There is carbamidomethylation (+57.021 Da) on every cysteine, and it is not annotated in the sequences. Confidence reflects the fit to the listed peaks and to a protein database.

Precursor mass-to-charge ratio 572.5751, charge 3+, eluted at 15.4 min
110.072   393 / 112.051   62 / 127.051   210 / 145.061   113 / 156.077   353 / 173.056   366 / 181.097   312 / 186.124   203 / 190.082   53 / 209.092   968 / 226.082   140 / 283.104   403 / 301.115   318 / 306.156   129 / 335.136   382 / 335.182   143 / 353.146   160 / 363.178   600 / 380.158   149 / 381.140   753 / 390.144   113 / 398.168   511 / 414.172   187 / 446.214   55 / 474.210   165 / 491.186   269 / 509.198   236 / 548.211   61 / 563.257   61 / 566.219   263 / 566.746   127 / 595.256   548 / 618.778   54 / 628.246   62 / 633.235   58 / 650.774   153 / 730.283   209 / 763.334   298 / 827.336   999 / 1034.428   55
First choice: EPGDQGPAHPPGADM[+15.9949]SH, probability 0.90
Elemental formula: C70H102N22O27S; Calculated mass: 1714.7005 Da; Explained intensity: 73%; Backbone bonds with an ion: 7 of 16; From protein: Small ribosomal subunit protein uS2m (MRPS2, Q9Y399); Location: 278-294; Organism: Homo sapiens
Peak identities:
110.072  immonium H
145.061  internal GD-CO
156.077  y1
173.056  internal GD
209.092  b2-H2O
301.115  internal GDQ
306.156  internal PAH
363.178  internal GPAH
381.140  b4-H2O
390.144  y3
398.168  internal PGDQ
414.172  y8^2
509.198  b5-H2O
563.257  y12-CH4SO^2
566.219  b6-H2O
566.746  y11^2
595.256  y12^2
633.235  y6
650.774  y13-NH3^2
730.283  y7
763.334  y8-CH4SO
827.336  y8

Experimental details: The sample originates from Homo sapiens. MS/MS fragmentation: HCD.